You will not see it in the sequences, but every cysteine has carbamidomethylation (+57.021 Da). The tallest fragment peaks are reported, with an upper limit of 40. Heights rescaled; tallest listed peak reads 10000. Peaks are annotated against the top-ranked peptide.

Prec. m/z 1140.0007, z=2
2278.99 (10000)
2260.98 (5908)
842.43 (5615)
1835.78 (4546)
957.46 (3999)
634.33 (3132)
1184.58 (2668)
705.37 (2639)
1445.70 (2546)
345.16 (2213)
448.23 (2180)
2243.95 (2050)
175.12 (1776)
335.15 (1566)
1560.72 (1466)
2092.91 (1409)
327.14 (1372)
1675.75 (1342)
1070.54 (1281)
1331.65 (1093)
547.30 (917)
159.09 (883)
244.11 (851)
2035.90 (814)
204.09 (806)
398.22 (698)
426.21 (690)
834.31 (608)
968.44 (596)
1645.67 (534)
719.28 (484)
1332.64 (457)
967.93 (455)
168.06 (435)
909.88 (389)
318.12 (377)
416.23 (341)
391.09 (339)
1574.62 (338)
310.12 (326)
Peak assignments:
ion	m/z
imm. W	159.09
y(1)	175.12
b(2)	244.11
y(2)-NH3	318.12
b(3)-H2O	327.14
y(2)	335.15
b(3)	345.16
internal-CDD	391.09
b(4)-H2O	426.21
y(3)	448.23
y(4)	547.30
y(5)	634.33
y(6)	705.37
b(6)	719.28
b(7)	834.31
y(7)	842.43
y(15)-NH3^2+	909.88
y(8)	957.46
y(16)^2+	967.93
y(16)^2+ isotope	968.44
y(9)	1070.54
y(10)	1184.58
y(11)	1331.65
y(12)	1445.70
y(13)	1560.72
b(13)	1574.62
b(14)	1645.67
y(14)	1675.75
y(15)	1835.78
y(17)	2035.90
y(18)	2092.91
precursor	2278.99
Rank 1: WGTVCDDNFNIDHASVICR 0.99
Modified residues: only the fixed ones
Elemental formula: C96H143N29O32S2
Explained intensity: 84%
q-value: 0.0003
Protein: Scavenger receptor cysteine-rich type 1 protein M130 (CD163, Q86VB7)
Organism: Homo sapiens
Measured neutral mass: 2277.987 Da
Order taken from the database: none

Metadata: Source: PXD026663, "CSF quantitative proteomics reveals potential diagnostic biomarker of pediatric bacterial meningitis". Source organism: Homo sapiens. Sample conditions: material: cerebrospinal fluid. Digest: trypsin. What were the spectra measured on? Q Exactive. These are deconvoluted peaks, so an ion of higher charge, the precursor included, can appear at its 1+ m/z.